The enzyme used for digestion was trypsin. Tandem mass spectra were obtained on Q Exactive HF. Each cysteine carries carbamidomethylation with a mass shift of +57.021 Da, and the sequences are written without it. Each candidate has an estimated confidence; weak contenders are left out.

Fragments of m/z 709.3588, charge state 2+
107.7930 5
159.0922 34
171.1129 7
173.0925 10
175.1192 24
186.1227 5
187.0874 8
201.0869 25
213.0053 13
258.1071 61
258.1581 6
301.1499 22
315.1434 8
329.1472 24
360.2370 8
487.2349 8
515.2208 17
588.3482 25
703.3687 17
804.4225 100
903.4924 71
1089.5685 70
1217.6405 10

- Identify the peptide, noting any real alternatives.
  #1 AEGAWVTDVEGKR (confident, 99%)

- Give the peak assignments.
  y1 175.1192, y3 360.2370, y5 588.3482, y6 703.3687, y7 804.4225, y8 903.4924, y9 1089.5685, y11 1217.6405, b2 201.0869, b3 258.1071, b4 329.1472, b5 515.2208, a2 173.0925, a4 301.1499, internal GK 186.1227, internal GAW 315.1434, Imm-W 159.0922

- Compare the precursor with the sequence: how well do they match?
  +2.3 ppm, based on a calculated m/z of 709.3571.

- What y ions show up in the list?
  y1, y3, y5, y6, y7, y8, y9 and y11.